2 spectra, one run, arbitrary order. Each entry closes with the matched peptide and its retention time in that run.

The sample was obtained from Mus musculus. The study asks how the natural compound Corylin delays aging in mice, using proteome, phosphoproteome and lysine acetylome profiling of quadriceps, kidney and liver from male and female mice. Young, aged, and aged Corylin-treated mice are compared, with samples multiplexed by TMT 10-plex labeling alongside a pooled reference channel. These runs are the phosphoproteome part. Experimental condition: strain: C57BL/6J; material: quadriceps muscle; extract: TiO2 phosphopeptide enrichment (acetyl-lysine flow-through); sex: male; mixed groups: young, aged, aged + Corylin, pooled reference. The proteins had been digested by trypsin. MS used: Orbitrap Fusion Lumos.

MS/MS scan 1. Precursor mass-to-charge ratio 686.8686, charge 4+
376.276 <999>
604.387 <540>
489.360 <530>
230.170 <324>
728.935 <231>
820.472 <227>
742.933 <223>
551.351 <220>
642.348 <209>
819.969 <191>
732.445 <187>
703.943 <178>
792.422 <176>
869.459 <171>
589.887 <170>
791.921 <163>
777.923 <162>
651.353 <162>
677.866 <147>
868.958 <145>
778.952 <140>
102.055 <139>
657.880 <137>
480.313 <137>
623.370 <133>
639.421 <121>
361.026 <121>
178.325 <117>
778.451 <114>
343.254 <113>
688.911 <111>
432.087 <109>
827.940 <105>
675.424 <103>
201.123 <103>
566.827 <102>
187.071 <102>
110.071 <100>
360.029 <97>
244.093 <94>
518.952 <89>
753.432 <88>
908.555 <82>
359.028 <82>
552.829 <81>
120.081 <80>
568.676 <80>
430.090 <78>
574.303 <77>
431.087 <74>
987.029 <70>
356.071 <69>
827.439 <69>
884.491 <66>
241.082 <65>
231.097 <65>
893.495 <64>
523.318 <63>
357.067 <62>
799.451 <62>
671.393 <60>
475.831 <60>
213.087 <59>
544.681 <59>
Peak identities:
376.276	y1 +K(+229.16)
489.360	y2 +L
604.387	y3 +D
675.424	y4 +A
732.445	y5 +G
343.254	b1 +(+229.16)-I
480.313	b2 +H
551.351	b3 +A
908.555	b6 +PLF
566.827	b8 2+ +SH
623.370	b9 2+ +I
791.921	b12 2+ +S(+79.97)GI
827.439	b13 2+ +A
657.880	b10-H3PO4 2+
742.933	b12-H3PO4 2+
778.451	b13-H3PO4 2+
868.958	b14-H2O 2+
893.495	b15-H3PO4 2+
187.071	int. EG
213.087	int. TE-H2O
231.097	int. TE
244.093	int. GAD
102.055	E immonium
110.071	H immonium
120.081	F immonium
230.170	tag ion
778.952	b13-H3PO4 2+ isotope
792.422	b12 2+ isotope
827.940	b13 2+ isotope
869.459	b14-H2O 2+ isotope
Likeliest peptide: (+229.16)-IHAPLFSHIS(+79.97)GIATEEGADLK(+229.16)
Conf.: 98%
RT (min): 68.3

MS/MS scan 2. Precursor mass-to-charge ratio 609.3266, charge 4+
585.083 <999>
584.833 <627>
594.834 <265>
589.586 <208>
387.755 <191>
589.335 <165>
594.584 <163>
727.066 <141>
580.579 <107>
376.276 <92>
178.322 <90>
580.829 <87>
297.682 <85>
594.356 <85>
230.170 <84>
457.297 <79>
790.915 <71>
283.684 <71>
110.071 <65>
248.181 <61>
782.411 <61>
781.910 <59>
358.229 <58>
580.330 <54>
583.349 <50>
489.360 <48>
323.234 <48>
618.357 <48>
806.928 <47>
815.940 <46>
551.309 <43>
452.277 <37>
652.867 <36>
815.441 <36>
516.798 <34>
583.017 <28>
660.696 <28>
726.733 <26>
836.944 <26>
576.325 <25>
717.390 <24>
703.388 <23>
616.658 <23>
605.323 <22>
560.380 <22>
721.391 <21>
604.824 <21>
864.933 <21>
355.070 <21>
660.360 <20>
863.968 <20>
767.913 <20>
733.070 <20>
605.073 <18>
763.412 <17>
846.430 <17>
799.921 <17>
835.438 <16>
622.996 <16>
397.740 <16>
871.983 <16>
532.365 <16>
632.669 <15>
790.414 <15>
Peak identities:
376.276	y1 +K(+229.16)
489.360	y2 +I
323.234	y3 2+ +R
387.755	y4 2+ +E
452.277	y5 2+ +E
516.798	y6 2+ +E
358.229	b1 +(+229.16)-Q
457.297	b2 +V
594.356	b3 +H
297.682	b3 2+
397.740	b5 2+ +IS
618.357	b9 2+
551.309	y7-H3PO4 2+
815.441	y12-H3PO4 2+
871.983	y13-H3PO4 2+
652.867	b10-H3PO4 2+
717.390	b11-H3PO4 2+
781.910	b12-H3PO4 2+
846.430	b13-H3PO4 2+
584.833	p-H3PO4 4+
604.824	p-H2O 4+
605.073	p-NH3 4+
110.071	H immonium
230.170	tag ion
585.083	p-H3PO4 4+ isotope
605.323	p-NH3 4+ isotope
782.411	b12-H3PO4 2+ isotope
815.940	y12-H3PO4 2+ isotope
Likeliest peptide: (+229.16)-QVHISGIRDS(+79.97)EEERIK(+229.16)
Conf.: 98%
RT (min): 41.7